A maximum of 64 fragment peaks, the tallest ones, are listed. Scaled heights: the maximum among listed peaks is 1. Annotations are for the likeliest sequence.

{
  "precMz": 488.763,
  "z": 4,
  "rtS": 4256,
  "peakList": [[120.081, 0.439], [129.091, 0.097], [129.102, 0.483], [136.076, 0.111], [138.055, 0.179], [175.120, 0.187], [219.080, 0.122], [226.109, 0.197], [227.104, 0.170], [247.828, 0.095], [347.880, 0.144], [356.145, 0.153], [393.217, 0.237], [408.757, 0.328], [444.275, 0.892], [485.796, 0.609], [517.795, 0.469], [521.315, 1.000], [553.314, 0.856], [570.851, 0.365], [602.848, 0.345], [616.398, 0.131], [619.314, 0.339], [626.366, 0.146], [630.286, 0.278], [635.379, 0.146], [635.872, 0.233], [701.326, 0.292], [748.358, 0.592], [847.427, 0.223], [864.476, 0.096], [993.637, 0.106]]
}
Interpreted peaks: 136.08 (immonium Y), 175.12 (y1), 219.08 (AM[+15.9949] internal), 227.10 (PE internal), 356.15 (PEE internal), 393.22 (b3), 408.76 (y7^2), 444.28 (y8^2), 485.80 (y9-CH4SO^2), 517.80 (y9^2), 521.32 (y10-CH4SO^2), 553.31 (y10^2), 570.85 (y11-CH4SO^2), 602.85 (y11^2), 616.40 (y5), 619.31 (b5), 748.36 (b6), 847.43 (b7)
Candidate peptides:
* KYTPEEVAM[+15.9949]ATVTALRR - 0.99
Formula: C84H142N24O27S; Calculated mass: 1951.0197 Da; Cleavages seen: 9 of 16; Protein match: Fructose-bisphosphate aldolase (ALDOA, A0A6J0U140); Taxon: Pogona vitticeps; Measured neutral mass: 1951.023 Da

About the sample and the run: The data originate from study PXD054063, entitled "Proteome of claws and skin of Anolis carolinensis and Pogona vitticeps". The study's record names Anolis carolinensis and Pogona vitticeps. Tissue lysed in urea/thiourea/CHAPSO/DTT at 70 °C, homogenized, reduced, alkylated, SP3 bead cleanup, trypsin/LysC digestion, SPE; nano-LC Ultimate 3000 with Orbitrap Exploris 480 and FAIMS. Recorded for this sample: material: back skin. Enzymatic digestion was performed using trypsin. Data were collected with HCD fragmentation on Orbitrap Exploris 480.